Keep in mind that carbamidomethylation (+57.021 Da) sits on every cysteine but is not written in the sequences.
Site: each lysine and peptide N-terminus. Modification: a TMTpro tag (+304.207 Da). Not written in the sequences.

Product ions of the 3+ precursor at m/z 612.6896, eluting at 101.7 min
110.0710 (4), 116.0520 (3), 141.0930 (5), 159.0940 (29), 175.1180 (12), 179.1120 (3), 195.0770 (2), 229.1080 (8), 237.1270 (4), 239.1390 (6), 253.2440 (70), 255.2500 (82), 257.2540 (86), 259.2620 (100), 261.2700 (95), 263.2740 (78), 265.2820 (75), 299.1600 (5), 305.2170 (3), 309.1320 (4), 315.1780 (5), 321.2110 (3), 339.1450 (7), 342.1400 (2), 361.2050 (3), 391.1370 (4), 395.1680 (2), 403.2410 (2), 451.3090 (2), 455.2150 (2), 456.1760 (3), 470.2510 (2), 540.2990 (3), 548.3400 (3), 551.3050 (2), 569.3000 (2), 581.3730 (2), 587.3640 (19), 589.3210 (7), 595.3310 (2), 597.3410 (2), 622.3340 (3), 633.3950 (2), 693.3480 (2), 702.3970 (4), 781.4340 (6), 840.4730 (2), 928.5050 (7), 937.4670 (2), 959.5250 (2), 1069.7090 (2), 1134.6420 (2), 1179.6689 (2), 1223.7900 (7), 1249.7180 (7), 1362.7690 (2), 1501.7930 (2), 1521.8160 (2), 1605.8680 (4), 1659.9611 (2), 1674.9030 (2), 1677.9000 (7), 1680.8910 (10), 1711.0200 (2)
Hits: {"GKNPEDLIWR": "fairly high, 90%"}
Calculated mass: 1835.0551 Da
Precursor mass error: -4.4 ppm
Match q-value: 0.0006
Stretches of unproven order: G1-N3, P4-E5
Fragment matches: imm. W at 159.0940 | y1 at 175.1180 | cleaved tag at 305.2170 | y2 at 361.2050 | y4 at 587.3640 | y5 at 702.3970 | y7 at 928.5050 | b6 at 1249.7180 | b7 at 1362.7690

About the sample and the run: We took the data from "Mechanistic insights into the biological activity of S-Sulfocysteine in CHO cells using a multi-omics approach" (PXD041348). The sample comes from Cricetulus griseus. Recorded for this sample: run type: fraction series; strain: CHO-K1 GS; material: cells; extract: tryptic peptides, high pH reversed-phase fraction; fraction: fraction 3. The proteins had been digested by trypsin. Spectra from timsTOF Pro.